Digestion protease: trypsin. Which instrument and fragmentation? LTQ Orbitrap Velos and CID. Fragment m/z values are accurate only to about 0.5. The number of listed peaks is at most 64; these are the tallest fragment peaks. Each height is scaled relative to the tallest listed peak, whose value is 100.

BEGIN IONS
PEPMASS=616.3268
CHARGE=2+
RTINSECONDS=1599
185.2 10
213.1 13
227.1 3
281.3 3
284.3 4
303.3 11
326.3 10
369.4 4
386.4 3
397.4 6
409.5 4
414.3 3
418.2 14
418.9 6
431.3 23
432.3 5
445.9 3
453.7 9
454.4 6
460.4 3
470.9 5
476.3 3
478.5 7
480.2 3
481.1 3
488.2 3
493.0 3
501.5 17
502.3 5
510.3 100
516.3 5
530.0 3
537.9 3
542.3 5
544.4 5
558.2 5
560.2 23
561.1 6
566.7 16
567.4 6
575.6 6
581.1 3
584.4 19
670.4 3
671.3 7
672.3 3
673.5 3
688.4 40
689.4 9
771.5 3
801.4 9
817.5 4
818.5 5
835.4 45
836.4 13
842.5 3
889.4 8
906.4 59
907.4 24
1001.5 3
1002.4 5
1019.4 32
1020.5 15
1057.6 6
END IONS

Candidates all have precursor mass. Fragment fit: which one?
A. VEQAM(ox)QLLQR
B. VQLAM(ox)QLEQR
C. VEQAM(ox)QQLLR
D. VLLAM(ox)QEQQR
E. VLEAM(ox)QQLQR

It's D: VLLAM(ox)QEQQR. b and y ions matched: 5 for A, 7 for B, 4 for C, 18 for D and 11 for E.

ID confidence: 99%
Explained peaks: 185.2 is a2; 213.1 is b2; 303.3 is y2; 326.3 is b3; 397.4 is b4; 414.3 is y3-NH3; 418.2 is y6^2+; 431.3 is y3; 432.3 is y3 M+1; 453.7 is y7^2+; 510.3 is y8^2+; 516.3 is a5; 542.3 is y4-H2O; 544.4 is b5; 560.2 is y4; 561.1 is y4 M+1; 566.7 is y9^2+; 670.4 is y5-H2O; 671.3 is y5-NH3; 672.3 is b6; 688.4 is y5; 689.4 is y5 M+1; 801.4 is b7; 835.4 is y6; 836.4 is y6 M+1; 889.4 is y7-NH3; 906.4 is y7; 907.4 is y7 M+1; 1001.5 is y8-H2O; 1002.4 is y8-NH3; 1019.4 is y8; 1020.5 is y8 M+1; 1057.6 is b9